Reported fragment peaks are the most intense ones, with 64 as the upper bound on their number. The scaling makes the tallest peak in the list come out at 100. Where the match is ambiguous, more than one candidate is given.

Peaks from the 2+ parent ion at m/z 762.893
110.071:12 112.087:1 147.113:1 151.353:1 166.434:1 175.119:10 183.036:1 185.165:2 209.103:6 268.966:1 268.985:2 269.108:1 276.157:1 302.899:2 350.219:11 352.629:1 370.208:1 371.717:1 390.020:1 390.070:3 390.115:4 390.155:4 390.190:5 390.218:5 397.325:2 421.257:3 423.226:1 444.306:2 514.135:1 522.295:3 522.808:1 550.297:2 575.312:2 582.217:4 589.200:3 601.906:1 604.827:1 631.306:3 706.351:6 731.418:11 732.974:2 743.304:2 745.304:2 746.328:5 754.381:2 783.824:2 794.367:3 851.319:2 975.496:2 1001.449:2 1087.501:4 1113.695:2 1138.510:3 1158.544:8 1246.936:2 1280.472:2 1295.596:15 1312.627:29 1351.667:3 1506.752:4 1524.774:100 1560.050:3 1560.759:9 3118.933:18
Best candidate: IVHAEEDASEIRR 99%
PTMs: none | Calculated mass: 1523.7692 Da | Measured neutral mass: 1523.771 Da
Fragment ions: 110.07 [imm. H], 112.09 [imm. R-17], 175.12 [y1], 185.17 [a2], 350.22 [b3], 421.26 [b4], 444.31 [y3], 550.30 [b5], 706.35 [y12^2+], 731.42 [y6], 754.38 [prec-17^2+], 794.37 [b7], 975.50 [y8], 1087.50 [y9-17], 1158.54 [y10-17], 1295.60 [y11-17], 1312.63 [y11], 1524.77 [prec]

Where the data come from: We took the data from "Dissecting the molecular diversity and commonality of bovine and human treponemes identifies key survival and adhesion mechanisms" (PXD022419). Conditions of this sample: organism: Treponema phagedenis; material: cell pellet. Proteins were proteolysed with trypsin. These spectra were measured on Q Exactive.